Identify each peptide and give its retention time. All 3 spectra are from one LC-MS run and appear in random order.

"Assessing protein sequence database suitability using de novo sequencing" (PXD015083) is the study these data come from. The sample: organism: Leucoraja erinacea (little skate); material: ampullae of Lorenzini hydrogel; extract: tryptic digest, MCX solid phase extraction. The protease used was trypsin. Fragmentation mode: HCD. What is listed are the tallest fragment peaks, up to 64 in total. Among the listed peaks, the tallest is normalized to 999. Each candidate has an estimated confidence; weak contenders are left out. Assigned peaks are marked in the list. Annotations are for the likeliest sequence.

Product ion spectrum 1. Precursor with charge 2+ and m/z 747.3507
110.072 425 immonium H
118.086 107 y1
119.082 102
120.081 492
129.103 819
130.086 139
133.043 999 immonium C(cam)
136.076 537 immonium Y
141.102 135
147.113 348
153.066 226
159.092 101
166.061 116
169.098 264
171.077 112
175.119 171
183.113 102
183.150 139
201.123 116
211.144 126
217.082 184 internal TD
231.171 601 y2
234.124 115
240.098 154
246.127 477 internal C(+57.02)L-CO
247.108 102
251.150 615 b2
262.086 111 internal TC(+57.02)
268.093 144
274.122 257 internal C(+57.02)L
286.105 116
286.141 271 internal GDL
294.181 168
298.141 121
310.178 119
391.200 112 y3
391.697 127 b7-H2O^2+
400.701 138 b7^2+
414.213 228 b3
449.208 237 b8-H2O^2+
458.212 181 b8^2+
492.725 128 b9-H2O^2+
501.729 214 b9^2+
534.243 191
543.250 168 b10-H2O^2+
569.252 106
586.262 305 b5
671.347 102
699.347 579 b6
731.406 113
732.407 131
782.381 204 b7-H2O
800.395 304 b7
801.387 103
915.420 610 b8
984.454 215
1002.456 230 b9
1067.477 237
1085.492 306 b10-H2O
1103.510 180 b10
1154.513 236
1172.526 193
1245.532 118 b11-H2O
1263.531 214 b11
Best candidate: LHYGDLTDSTC(+57.02)LV
Match probability: 0.99
Recorded at 69.5 min

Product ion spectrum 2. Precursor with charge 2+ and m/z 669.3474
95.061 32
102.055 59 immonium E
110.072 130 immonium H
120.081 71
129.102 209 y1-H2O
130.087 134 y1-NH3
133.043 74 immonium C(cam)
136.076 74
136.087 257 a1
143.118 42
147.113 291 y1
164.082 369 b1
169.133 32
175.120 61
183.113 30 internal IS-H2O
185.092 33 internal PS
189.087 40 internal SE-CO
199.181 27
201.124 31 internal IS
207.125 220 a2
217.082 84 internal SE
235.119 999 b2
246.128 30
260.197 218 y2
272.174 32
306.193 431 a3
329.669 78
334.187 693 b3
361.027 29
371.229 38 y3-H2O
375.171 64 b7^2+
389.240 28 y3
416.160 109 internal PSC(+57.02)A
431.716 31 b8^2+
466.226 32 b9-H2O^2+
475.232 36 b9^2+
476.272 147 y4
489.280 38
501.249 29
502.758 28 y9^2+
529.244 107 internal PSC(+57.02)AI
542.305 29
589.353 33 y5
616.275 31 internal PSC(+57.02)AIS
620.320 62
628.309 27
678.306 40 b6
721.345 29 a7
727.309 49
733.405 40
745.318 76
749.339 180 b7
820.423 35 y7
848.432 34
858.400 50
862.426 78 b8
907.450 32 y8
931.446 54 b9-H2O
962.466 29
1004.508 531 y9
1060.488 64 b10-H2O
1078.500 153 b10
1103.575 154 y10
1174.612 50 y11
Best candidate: (+26.02)-HAVPSC(+57.02)AISEIK
Match probability: 0.85
Recorded at 51.8 min

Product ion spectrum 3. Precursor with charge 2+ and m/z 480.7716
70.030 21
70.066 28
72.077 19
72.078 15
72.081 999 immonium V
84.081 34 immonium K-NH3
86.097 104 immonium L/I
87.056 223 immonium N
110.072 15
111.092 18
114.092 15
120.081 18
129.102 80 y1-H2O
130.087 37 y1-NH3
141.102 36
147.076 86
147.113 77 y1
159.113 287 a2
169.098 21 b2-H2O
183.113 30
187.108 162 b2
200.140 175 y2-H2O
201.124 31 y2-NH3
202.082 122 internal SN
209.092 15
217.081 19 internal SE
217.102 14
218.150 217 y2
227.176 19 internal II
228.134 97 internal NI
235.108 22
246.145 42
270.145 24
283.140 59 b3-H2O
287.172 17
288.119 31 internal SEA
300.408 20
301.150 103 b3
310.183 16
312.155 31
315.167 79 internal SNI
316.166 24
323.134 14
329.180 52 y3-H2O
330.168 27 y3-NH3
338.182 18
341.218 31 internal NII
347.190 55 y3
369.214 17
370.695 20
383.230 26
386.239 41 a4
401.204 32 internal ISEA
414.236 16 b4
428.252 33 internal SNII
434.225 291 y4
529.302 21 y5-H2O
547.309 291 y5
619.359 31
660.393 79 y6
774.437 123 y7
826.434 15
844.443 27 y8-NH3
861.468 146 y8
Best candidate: VSNIISEAK
Match probability: 0.99
Recorded at 33.1 min